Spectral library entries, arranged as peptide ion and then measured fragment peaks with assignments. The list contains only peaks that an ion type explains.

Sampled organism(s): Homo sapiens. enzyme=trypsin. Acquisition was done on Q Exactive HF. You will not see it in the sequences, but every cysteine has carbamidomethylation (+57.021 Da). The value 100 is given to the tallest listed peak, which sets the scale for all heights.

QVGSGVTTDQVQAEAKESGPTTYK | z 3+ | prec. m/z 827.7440
200.140	100.0 = a2
977.479	97.7 = y18²⁺
1127.533	52.5 = y22²⁺
1409.668	43.6 = y13
1210.593	41.0 = y11
228.133	36.8 = b2
955.443	35.7 = b10-H2O
412.182	32.9 = b5-NH3
1081.551	32.4 = y10
1281.607	31.4 = y12
753.374	21.4 = y7
882.419	20.5 = y8
1055.507	19.4 = y20²⁺
821.735	19.0 = precursor-H2O³⁺
211.107	15.1 = b2-NH3
666.339	14.0 = y6
310.175	13.6 = y2
1010.514	13.2 = y9
612.302	12.5 = b7-NH3
926.947	12.5 = y17²⁺
Confidence: 0.99

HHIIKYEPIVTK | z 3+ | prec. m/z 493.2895
129.102	100.0 = y1-H2O
136.076	74.9 = imm Y
557.366	55.3 = y5
110.072	53.9 = imm H
501.300	45.7 = b4
275.126	42.7 = b2
147.113	30.4 = y1
248.160	26.0 = y2
130.086	23.3 = y1-NH3
183.149	20.9 = internal-PI-CO
388.209	17.8 = b3
370.196	10.9 = b3-H2O
347.230	10.9 = y3
211.144	9.7 = internal-PI
849.471	9.4 = y7
265.120	8.9 = internal-YE-CO
293.111	5.7 = internal-YE
387.726	5.5 = b6-H2O²⁺
102.055	5.4 = imm E
279.187	5.4 = y5²⁺
Confidence: 0.99

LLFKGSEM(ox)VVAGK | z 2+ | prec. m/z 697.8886
129.102	100.0 = y1-H2O
893.438	59.6 = y9
227.175	58.0 = b2
276.171	50.9 = internal-FK
275.171	48.3 = y3
199.180	45.3 = a2
204.134	41.5 = y2
829.441	34.8 = y9-CH4SO
1021.534	33.2 = b9
665.889	28.5 = precursor-CH4SO²⁺
374.241	27.2 = b3
120.081	24.3 = imm F
584.801	22.7 = y11²⁺
147.113	19.0 = y1
511.270	16.6 = b9²⁺
1168.598	15.1 = y11
957.541	14.0 = y10-CH4SO
130.086	11.3 = y1-NH3
1104.606	10.9 = y11-CH4SO
922.469	9.4 = b8
552.805	8.4 = y11-CH4SO²⁺
836.414	7.0 = y8
641.343	6.6 = y12²⁺
186.123	6.3 = y2-H2O
1056.601	6.1 = b10-CH4SO
1120.605	5.7 = b10
461.740	5.4 = b8²⁺
559.359	3.5 = b5
620.340	3.2 = y6
Confidence: 0.99

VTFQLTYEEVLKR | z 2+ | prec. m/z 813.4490
1037.560	100.0 = y8
1150.645	58.5 = y9
936.513	43.8 = y7
276.134	37.0 = internal-FQ
120.081	36.2 = imm F
1278.702	21.5 = y10
773.450	21.1 = y6
330.181	18.1 = b3-H2O
175.119	17.2 = y1
201.123	15.4 = b2
476.251	15.0 = b4
713.392	14.6 = y11²⁺
1425.764	13.6 = y11
377.181	13.4 = internal-TFQ
173.128	11.7 = a2
644.409	11.7 = y5
515.366	9.9 = y4
763.914	9.4 = y12²⁺
490.265	8.1 = internal-TFQL
416.301	7.9 = y3
249.124	7.7 = internal-TF
221.129	7.5 = internal-TF-CO
631.345	7.3 = y10-NH3²⁺
1261.678	6.6 = y10-NH3
389.217	6.1 = internal-FQL
303.213	5.3 = y2
183.112	5.0 = b2-H2O
242.149	5.0 = internal-QL
589.332	4.9 = b5
1132.629	4.9 = y9-H2O
630.851	4.7 = y10-H2O²⁺
639.853	4.4 = y10²⁺
804.436	4.2 = precursor-H2O²⁺
214.155	3.7 = internal-QL-CO
Confidence: 0.99